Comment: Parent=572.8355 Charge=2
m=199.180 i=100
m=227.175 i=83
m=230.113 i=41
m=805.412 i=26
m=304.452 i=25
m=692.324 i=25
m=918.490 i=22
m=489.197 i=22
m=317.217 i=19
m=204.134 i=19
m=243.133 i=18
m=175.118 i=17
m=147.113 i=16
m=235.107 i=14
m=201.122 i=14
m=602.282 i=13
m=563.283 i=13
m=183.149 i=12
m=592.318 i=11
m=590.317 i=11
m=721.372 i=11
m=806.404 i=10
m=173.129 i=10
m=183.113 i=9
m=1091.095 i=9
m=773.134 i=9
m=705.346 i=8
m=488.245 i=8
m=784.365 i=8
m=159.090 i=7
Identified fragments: 147.113 [y1] | 199.180 [a2] | 204.134 [y2] | 227.175 [b2] | 243.133 [internal LE] | 317.217 [y3] | 489.197 [internal LEMD] | 563.283 [y5] | 692.324 [y6] | 805.412 [y7] | 918.490 [y8]
Candidate peptides:
1) ILILEMDIGK: 99%
Modified residues: none
Formula: C52H93N11O15S
Calculated monoisotopic mass: 1143.6573 Da
Precursor error: -0.8 ppm
Share of listed intensity explained: 59%
Observed mass: 1143.656 Da
Residues whose order the peaks leave open: M6-D7

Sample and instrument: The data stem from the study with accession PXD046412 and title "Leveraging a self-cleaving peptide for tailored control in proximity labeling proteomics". Organism of origin: Homo sapiens. Sample details: material: cells; extract: streptavidin pull-down of biotinylated proteins. The peptides come from proteins digested with trypsin. The data come from Q Exactive HF. The software merged each recognised isotope cluster into one peak at charge 1.